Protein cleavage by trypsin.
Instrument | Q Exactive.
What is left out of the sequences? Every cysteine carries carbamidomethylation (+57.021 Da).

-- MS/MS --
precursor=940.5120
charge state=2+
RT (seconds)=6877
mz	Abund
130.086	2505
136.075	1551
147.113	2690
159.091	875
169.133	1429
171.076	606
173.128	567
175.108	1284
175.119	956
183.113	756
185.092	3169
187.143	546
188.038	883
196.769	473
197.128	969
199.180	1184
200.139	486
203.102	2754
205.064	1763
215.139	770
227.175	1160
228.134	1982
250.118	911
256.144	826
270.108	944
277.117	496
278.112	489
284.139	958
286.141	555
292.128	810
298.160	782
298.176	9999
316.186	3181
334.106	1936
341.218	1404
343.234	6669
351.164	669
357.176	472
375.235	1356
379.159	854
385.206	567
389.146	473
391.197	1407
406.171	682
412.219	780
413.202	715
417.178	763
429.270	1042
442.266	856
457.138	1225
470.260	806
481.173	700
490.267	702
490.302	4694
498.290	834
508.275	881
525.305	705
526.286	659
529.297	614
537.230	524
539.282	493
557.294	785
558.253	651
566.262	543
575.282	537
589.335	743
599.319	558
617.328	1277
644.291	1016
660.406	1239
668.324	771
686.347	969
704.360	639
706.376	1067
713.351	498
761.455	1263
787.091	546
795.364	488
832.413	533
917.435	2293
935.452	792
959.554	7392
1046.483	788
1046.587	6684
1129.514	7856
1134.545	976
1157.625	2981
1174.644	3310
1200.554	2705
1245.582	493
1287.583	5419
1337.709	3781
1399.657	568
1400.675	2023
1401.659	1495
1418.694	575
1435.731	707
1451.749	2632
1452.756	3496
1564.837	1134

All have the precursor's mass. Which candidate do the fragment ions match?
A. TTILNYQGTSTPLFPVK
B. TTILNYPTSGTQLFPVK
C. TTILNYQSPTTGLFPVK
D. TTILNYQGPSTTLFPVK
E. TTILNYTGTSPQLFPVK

C

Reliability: secure
Peaks accounted for:
147.113	y1 +K
343.234	y3 +PV
490.302	y4 +F
660.406	y6 +GL
761.455	y7 +T
959.554	y9 +PT
1046.587	y10 +S
1174.644	y11 +Q
1337.709	y12 +Y
1451.749	y13 +N
1564.837	y14 +L
203.102	b2 +TT
316.186	b3 +I
429.270	b4 +L
706.376	b6 +NY
130.086	y1-NH3
1157.625	y11-NH3
185.092	b2-H2O
298.176	b3-H2O
525.305	b5-H2O
526.286	b5-NH3
175.108	a2
169.133	int PV-CO
187.143	int TI-CO
197.128	int PV
199.180	int IL-CO
200.139	int LN-CO
215.139	int TI
227.175	int IL
228.134	int LN
250.118	int NY-CO
278.112	int NY
286.141	int SPT
292.128	int YQ
341.218	int ILN
357.176	int PTTG
379.159	int YQS
391.197	int LNY
406.171	int NYQ
442.266	int TILN
470.260	int PTTGL
617.328	int PTTGLF
136.075	Imm-Y
1452.756	y13 isotope